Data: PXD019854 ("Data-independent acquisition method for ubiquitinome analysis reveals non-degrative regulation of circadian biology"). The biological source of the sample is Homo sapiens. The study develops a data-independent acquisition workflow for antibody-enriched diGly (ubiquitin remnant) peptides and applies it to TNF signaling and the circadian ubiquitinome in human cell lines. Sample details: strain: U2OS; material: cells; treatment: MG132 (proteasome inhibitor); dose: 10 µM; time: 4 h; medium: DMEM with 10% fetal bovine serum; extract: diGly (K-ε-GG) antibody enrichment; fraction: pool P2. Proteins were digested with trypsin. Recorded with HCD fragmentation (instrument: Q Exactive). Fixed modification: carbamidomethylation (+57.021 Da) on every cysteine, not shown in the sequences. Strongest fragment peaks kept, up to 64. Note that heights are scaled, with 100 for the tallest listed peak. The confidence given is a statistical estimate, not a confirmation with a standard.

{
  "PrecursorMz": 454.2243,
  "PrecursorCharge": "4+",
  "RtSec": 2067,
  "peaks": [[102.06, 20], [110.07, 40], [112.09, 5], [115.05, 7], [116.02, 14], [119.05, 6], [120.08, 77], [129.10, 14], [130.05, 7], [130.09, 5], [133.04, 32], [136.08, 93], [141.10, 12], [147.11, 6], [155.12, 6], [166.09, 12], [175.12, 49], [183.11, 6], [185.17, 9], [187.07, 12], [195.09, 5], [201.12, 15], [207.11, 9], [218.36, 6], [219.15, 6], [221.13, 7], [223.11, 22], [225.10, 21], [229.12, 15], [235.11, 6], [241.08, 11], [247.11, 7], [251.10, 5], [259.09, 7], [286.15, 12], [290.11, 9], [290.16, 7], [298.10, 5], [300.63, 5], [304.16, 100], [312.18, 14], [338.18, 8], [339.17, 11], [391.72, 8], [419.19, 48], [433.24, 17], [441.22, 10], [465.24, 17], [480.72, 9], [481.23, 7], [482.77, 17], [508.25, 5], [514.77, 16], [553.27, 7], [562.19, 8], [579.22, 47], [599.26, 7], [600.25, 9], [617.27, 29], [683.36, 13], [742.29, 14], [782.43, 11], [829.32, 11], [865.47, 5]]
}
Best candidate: VEEEGEIVM(+15.99)VK(+114.04)EHR [0.99]
Modifications: oxidation on M9 and a diglycine remnant of ubiquitin on K11 | Molecular formula: C75H124N22O28S | Mass error: +0.3 ppm | Matched intensity: 26% | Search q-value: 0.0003 | Protein's organism: Homo sapiens | Order not fixed by the main ion series: V1-E2, E3-I7
Fragment assignments: 175.12 is y1 | 312.18 is y2 | 441.22 is y3 | 683.36 is y4 | 782.43 is y5 | 391.72 is y5 2+ | 465.24 is y6 2+ | 514.77 is y7 2+ | 229.12 is b2 | 865.47 is y6-CH4SO | 433.24 is y6-CH4SO 2+ | 482.77 is y7-CH4SO 2+ | 201.12 is a2 | 102.06 is imm(E) | 110.07 is imm(H) | 112.09 is imm(R-NH3)